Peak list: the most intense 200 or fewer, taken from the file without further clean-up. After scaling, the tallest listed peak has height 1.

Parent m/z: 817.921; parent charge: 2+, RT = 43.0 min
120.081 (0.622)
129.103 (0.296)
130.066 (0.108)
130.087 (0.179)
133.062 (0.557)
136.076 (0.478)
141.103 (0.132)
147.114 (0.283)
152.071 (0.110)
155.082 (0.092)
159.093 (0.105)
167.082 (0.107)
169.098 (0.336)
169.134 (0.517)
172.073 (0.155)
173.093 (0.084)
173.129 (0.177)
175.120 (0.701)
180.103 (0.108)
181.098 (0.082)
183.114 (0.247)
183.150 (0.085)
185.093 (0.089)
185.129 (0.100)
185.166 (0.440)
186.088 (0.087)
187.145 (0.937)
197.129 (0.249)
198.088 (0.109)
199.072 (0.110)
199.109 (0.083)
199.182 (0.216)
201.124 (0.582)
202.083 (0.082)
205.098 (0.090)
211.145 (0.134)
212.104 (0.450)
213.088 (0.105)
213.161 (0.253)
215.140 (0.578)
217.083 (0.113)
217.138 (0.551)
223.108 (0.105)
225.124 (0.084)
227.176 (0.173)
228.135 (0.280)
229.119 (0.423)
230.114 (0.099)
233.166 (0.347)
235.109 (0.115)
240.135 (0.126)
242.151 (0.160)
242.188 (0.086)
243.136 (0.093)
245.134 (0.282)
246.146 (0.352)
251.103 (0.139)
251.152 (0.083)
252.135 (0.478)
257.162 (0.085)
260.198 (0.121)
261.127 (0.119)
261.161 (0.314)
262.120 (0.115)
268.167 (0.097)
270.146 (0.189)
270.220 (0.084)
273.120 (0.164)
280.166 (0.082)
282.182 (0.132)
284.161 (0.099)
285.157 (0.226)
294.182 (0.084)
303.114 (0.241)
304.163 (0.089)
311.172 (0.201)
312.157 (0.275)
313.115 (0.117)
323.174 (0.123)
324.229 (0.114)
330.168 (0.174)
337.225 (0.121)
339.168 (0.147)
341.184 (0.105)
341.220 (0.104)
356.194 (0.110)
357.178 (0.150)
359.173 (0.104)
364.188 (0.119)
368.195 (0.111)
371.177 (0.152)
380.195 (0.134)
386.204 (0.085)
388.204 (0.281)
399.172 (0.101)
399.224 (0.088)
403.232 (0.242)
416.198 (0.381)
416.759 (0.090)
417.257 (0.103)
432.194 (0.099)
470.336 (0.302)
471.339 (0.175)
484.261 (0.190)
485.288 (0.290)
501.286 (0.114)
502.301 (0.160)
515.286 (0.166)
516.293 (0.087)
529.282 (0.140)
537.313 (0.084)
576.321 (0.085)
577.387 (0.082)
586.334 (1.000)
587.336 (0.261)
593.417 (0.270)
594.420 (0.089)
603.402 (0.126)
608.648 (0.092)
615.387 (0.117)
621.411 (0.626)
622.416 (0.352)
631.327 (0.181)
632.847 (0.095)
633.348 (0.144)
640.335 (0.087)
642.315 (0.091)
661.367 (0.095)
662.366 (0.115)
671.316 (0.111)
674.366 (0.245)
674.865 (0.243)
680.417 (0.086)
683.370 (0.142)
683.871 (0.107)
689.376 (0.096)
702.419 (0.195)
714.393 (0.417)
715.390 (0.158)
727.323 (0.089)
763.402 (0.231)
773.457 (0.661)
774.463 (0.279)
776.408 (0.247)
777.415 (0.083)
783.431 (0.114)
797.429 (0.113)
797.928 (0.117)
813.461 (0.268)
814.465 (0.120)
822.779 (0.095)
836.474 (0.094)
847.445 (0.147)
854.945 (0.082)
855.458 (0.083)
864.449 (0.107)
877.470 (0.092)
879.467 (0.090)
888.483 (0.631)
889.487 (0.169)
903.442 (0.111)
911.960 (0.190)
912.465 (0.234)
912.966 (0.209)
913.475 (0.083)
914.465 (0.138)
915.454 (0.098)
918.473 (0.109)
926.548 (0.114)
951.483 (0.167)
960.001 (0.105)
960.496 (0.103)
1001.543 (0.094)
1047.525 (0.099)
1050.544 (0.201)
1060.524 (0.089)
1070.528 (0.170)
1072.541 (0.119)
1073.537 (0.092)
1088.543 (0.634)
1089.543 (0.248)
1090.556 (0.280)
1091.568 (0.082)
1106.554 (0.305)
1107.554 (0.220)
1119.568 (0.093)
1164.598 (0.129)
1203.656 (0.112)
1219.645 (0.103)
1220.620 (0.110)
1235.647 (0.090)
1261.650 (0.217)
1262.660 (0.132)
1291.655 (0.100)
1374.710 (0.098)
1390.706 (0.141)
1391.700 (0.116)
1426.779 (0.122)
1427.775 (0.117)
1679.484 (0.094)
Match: IMGNIW[+31.9898]DASLVVER
Probability correct: 0.90
Alternatives: none
Mods: dioxidation on W6; Calculated monoisotopic mass: 1633.8134 Da; Share of listed intensity explained: 20%; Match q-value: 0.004; Protein match: Nuclear pore complex protein Nup155 (NUP155, O75694); Neutral mass: 1633.827 Da; Order taken from the database: I1-M2, G3-N4
Peaks accounted for: 159.093 [imm(W)] | 175.120 [y1] | 217.138 [a2] | 245.134 [b2] | 304.163 [y2] | 386.204 [y3-NH3] | 388.204 [a4] | 399.172 [b4-NH3] | 403.232 [y3] | 416.198 [b4] | 501.286 [a5] | 502.301 [y4] | 529.282 [b5] | 615.387 [y5] | 702.419 [y6] | 773.457 [y7] | 774.463 [y7 iso1] | 888.483 [y8] | 889.487 [y8 iso1] | 1088.543 [y9-H2O] | 1089.543 [y9-H2O iso1] | 1090.556 [y9-H2O iso2] | 1091.568 [y9-H2O iso3] | 1106.554 [y9] | 1107.554 [y9 iso1] | 1219.645 [y10] | 1390.706 [y12] | 1391.700 [y12 iso1]

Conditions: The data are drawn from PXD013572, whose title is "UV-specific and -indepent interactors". Sample source (organism): Homo sapiens. Experimental condition: strain: U2OS Flp-In/T-REx; material: cells, chromatin-enriched fraction; treatment: UV-C irradiation; dose: 20 J/m2; time: 1 h after UV; medium: DMEM with 10% fetal bovine serum. Protein cleavage by trypsin. Mass spectrometer Q Exactive, fragmentation HCD.